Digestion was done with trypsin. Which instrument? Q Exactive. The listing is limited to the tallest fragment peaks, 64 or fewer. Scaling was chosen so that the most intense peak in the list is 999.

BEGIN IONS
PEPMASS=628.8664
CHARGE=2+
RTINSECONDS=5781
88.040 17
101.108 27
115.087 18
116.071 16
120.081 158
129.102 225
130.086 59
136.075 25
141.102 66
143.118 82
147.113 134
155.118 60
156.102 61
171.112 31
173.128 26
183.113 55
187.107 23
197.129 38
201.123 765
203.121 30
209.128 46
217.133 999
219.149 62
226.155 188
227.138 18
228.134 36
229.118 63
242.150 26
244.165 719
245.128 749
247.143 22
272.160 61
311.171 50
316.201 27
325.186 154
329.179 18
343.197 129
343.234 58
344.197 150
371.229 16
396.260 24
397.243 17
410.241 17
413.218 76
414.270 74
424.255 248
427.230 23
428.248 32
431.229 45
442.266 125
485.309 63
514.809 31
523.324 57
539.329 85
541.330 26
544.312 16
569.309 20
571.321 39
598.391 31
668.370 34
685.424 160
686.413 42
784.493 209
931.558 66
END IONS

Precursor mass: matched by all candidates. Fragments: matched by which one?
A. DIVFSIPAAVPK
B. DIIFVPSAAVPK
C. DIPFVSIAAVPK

Option C: DIPFVSIAAVPK. Matching b and y ions: 7 for A, 7 for B and 11 for C.

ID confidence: 0.99
Marked peaks:
- y1 +K, 147.113
- y2 +P, 244.165
- y3 +V, 343.234
- y4 +A, 414.270
- y5 +A, 485.309
- y6 +I, 598.391
- y7 +S, 685.424
- y8 +V, 784.493
- y9 +F, 931.558
- y10²⁺ +P, 514.809
- b2 +DI, 229.118
- y1-H2O, 129.102
- y1-NH3, 130.086
- y2-H2O, 226.155
- y2-NH3, 227.138
- y4-H2O, 396.260
- y4-NH3, 397.243
- a1, 88.040
- a2, 201.123
- internal-AAV, 242.150
- internal-SIA, 272.160
- internal-SIAA, 343.197
- internal-PFV, 344.197
- internal-VSIA, 371.229
- internal-PFVS, 431.229
- internal-PFVSI, 544.312
- imm(K), 101.108
- imm(F), 120.081